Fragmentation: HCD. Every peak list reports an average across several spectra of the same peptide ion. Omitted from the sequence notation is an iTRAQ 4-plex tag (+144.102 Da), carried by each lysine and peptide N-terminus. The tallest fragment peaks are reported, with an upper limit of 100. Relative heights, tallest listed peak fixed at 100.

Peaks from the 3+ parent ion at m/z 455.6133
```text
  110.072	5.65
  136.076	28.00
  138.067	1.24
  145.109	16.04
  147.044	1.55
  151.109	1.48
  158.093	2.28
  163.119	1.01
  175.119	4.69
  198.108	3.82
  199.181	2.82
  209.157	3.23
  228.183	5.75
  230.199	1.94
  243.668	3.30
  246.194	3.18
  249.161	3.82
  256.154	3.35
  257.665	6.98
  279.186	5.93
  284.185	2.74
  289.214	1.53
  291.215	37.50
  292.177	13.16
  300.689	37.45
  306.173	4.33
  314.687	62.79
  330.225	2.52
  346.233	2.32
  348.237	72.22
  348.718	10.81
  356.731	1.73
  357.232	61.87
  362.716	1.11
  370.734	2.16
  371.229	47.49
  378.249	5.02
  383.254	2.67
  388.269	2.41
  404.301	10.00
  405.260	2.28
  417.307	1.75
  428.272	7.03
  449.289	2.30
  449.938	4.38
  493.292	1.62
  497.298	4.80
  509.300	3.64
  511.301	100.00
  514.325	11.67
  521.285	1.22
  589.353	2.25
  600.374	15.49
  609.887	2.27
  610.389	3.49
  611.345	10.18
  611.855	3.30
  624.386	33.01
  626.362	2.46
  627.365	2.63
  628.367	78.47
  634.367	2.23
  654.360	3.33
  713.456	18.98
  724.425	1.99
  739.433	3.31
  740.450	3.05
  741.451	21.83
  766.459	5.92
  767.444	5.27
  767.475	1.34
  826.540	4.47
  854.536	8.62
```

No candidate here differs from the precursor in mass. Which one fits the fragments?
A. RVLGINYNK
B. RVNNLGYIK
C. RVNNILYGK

RVNNILYGK, listed as C. b and y ions with a match: 3 for A, 11 for B and 14 for C.

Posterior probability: 99%
What each peak is: 511.301 [y3], 628.367 [b4], 348.237 [y2], 314.687 [b4++], 371.229 [b5++], 291.215 [y1], 624.386 [y4], 136.076 [immonium Y], 741.451 [b5], 713.456 [a5], 145.109 [intact tag], 600.374 [a4], 514.325 [b3], 611.345 [b4-NH3], 854.536 [b6], 257.665 [b3++], 497.298 [b3-NH3], 826.540 [a6], 449.938 [precursor-NH3+++], 306.173 [b4-NH3++], 509.300 [b7++], 256.154 [y3++], 383.254 [b2-NH3], 330.225 [y2-H2O], 724.425 [b5-NH3], 493.292 [y3-H2O], 151.109 [b1++], 362.716 [b5-NH3++]